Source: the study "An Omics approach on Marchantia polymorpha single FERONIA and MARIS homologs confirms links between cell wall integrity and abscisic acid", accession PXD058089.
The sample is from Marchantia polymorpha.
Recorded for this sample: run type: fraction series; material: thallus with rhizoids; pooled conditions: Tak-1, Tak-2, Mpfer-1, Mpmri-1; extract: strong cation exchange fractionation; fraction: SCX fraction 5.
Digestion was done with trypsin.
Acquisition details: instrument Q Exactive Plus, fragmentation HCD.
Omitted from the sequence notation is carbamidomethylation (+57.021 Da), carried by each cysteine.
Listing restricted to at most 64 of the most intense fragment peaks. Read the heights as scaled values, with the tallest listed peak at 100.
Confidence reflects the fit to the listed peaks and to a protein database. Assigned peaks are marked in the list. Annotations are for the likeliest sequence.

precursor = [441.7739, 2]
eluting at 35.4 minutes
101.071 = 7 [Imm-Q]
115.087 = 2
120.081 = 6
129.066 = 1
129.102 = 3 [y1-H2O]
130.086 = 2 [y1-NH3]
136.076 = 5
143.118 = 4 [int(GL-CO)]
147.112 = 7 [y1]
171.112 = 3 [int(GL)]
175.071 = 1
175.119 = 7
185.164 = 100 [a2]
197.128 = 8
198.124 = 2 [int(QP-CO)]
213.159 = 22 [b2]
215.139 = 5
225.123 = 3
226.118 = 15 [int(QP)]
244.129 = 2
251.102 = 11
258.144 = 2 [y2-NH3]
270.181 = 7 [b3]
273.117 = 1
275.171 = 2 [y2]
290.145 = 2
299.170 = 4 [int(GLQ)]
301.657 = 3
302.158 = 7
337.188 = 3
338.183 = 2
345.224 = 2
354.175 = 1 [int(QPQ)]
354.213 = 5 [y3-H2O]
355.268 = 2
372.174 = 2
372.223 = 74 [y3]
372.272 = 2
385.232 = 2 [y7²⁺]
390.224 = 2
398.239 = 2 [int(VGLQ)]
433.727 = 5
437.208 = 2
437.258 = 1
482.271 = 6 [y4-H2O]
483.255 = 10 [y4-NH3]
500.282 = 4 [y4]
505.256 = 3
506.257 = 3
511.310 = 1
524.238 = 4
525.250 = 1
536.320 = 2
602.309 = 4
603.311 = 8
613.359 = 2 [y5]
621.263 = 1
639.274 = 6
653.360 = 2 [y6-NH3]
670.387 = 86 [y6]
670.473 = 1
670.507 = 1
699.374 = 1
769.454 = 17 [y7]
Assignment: LVGLQPQK
Confidence in the match: 0.99
Molecular formula: C40H71N11O11
Share of listed intensity explained: 76%
Cleavages seen: 7 of 7
Observed mass: 881.533 Da
Order not fixed by the main ion series: none